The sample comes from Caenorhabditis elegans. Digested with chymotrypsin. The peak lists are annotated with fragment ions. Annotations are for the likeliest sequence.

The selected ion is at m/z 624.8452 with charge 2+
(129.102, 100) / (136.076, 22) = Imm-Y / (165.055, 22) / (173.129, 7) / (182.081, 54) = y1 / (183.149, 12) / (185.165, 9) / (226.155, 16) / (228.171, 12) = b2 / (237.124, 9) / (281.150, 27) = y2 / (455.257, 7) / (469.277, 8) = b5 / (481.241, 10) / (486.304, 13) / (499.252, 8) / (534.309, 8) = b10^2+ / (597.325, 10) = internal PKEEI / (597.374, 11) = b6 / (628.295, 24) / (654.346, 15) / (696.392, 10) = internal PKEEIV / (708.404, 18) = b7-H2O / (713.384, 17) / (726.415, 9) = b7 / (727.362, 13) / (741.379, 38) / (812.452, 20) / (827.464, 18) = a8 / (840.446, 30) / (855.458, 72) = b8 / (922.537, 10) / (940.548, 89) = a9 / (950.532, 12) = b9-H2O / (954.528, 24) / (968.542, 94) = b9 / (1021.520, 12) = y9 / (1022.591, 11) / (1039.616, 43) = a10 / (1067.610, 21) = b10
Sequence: KVSGPKEEIVY
Probability: 99%
Modified residues: none | Formula: C57H93N13O18 | Monoisotopic mass: 1247.6762 Da | Precursor error: -0.2 ppm | Matched intensity: 57% | Cleavages seen: 7 of 10 | Precursor neutral mass: 1247.676 Da